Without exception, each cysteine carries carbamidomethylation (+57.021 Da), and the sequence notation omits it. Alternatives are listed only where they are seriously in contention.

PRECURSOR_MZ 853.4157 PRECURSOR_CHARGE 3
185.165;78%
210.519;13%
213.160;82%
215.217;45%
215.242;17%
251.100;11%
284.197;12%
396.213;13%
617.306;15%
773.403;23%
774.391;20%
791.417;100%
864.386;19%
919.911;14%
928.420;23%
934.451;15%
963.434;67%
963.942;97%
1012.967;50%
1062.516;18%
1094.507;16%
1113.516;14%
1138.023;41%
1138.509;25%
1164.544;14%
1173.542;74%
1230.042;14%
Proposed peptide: VLASYVAQNNGYTDVGDPTFRDR (confidence 0.90)
Elemental formula: C111H168N32O38 | Theoretical neutral mass: 2557.2197 Da | Error: +2.2 ppm | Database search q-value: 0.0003 | Residues the ladder does not order: V1-L2, A7-D17, P18-R23
Fragment assignments: 185.165 a2, 213.160 b2, 251.100 internal-SY, 284.197 b3, 396.213 y6^2+, 617.306 internal-PTFRD, 773.403 y6-18, 774.391 y6-17, 791.417 y6, 963.434 y17^2+, 963.942 y17^2+ isotope, 1012.967 y18^2+, 1094.507 y19^2+, 1138.023 y20^2+, 1164.544 y21-18^2+, 1173.542 y21^2+

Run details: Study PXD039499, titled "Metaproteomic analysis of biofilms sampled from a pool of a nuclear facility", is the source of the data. The sample: organism: biofilm bacterial community (Sphingomonas, Caulobacter, Acidovorax); material: biofilm scraped from pool wall; setting: storage pool for radioactive materials in a nuclear facility. Digestion: trypsin. MS instrument: Q Exactive HF.